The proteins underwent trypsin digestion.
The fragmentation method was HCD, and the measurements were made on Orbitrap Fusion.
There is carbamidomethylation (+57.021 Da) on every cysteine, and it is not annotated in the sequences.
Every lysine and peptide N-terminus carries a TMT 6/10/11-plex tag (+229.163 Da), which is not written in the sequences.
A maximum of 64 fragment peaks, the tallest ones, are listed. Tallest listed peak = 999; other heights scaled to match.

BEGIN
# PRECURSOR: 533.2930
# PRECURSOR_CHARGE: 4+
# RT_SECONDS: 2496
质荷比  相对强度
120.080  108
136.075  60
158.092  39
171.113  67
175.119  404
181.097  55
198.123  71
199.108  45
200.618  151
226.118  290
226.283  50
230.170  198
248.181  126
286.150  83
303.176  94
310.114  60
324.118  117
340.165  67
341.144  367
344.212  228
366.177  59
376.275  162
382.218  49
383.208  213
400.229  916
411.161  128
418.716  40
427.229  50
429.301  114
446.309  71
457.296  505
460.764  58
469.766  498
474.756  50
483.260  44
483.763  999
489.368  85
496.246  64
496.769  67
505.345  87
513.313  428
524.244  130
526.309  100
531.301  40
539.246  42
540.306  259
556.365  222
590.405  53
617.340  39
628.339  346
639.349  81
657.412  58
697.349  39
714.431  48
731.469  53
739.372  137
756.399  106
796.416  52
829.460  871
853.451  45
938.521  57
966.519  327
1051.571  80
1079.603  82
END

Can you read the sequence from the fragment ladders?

With a charge of 4+, the precursor at m/z 533.2930 amounts to 2129.143 Da as a neutral molecule.

y series, read from the C-terminus, beginning at water plus a proton (19.018):
y1 175.119: +156.101 = R
y2 303.176: +128.057 = Q
y3 400.229: +97.053 = P
y4 513.313: +113.084 = L/I
y5 628.339: +115.026 = D
y6 756.399: +128.060 = Q
y7 853.451: +97.052 = P
Remaining mass between the last y ion and MH+: 1276.70 = residues left unassigned

b series, reading in from the N-terminus, initial value a proton (1.007):
b1 344.212: +343.205 = N with the terminal +229.16
b2 457.296: +113.084 = L/I
b3 556.365: +99.069 = V
b4 657.412: +101.047 = T
b5 714.431: +57.019 = G
b6 829.460: +115.029 = D
b7 966.519: +137.059 = H
b8 1079.603: +113.084 = L/I

b 1079.603 plus y 853.451 differs from the neutral mass plus two protons by 198.10 = tentatively P + T, order unknown

Sequence with mass gaps: NLVTGDHL[gap 198.10]PQDLPQR. L stands for leucine or isoleucine, which have the same mass.

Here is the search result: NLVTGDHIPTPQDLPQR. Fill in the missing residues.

- PT: calculated 198.100, observed 198.10
Total: 2129.143 Da calculated, 2129.143 Da from the precursor.

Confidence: 0.99
Peak assignments: [(158.092, "y1-NH3"), (171.113, "internal-PT-CO"), (175.119, "y1"), (181.097, "internal-PT-H2O"), (198.123, "internal-PQ-CO"), (199.108, "internal-PT"), (200.618, "y3^2"), (226.118, "internal-PQ"), (230.170, "tag ion"), (286.150, "y2-NH3"), (303.176, "y2"), (310.114, "internal-GDH"), (341.144, "internal-PQD"), (344.212, "b1"), (366.177, "internal-DHI"), (382.218, "y3-H2O"), (400.229, "y3"), (411.161, "internal-TGDH"), (418.716, "y7-NH3^2"), (427.229, "y7^2"), (429.301, "a2"), (457.296, "b2"), (474.756, "b7-H2O^2"), (483.763, "b7^2"), (513.313, "y4"), (531.301, "b8-H2O^2"), (539.246, "internal-PTPQD"), (540.306, "b8^2"), (556.365, "b3"), (628.339, "y5"), (639.349, "b10^2"), (657.412, "b4"), (714.431, "b5"), (739.372, "y6-NH3"), (756.399, "y6"), (829.460, "b6"), (853.451, "y7"), (938.521, "a7"), (966.519, "b7"), (1079.603, "b8")]